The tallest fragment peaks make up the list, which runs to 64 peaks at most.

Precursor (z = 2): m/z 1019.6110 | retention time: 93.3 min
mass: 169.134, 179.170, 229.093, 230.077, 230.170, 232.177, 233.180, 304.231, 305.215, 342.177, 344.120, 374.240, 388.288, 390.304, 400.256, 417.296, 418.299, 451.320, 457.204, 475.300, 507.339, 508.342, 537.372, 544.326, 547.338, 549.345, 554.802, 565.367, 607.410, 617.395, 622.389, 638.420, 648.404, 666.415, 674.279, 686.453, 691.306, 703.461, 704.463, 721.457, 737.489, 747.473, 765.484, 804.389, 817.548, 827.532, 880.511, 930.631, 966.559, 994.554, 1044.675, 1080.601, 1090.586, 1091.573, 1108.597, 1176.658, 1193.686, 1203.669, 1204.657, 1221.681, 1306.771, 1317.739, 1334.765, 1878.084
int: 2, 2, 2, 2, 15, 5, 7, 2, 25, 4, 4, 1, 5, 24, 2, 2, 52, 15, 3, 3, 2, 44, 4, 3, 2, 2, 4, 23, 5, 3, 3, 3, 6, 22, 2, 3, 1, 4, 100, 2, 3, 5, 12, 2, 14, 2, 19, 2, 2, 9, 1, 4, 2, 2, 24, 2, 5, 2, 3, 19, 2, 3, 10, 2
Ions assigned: 451.320: y1+, 508.342: y2+, 607.410: y3+, 704.463: y4+, 817.548: y5+, 930.631: y6+, 1044.675: y7+, 418.299: b1+, 565.367: b2+, 666.415: b3+, 765.484: b4+, 880.511: b5+, 994.554: b6+, 1108.597: b7+, 1221.681: b8+, 1334.765: b9+, 686.453: y4-H2O+, 648.404: b3-H2O+, 747.473: b4-H2O+, 1090.586: b7-H2O+, 1091.573: b7-NH3+, 1203.669: b8-H2O+, 1204.657: b8-NH3+, 1317.739: b9-NH3+, 390.304: a1+, 537.372: a2+, 638.420: a3+, 737.489: a4+, 966.559: a6+, 1080.601: a7+, 1193.686: a8+, 1306.771: a9+, 229.093: int. NN, 230.077: int. DN, 342.177: int. NNL, 344.120: int. DNN, 457.204: int. DNNL, 305.215: cleaved tag
Suggested sequence: [TMTpro]-IFTVDNNLLPVGK[TMTpro], confident
Mods: a TMTpro tag on the N-terminus and a TMTpro tag on K13
Elemental formula: C82[13C]14H158N18[15N]4O25
Monoisotopic mass: 2037.2120 Da
Error: -2.2 ppm
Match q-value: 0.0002
From protein: Complement C3 (C3, P01026)

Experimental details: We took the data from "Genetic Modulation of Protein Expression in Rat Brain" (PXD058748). Derived from Rattus norvegicus. The sample: material: whole brain. The protein sample was treated with trypsin for digestion. The peptide ions were fragmented by HCD; the mass spectrometer was Orbitrap Fusion.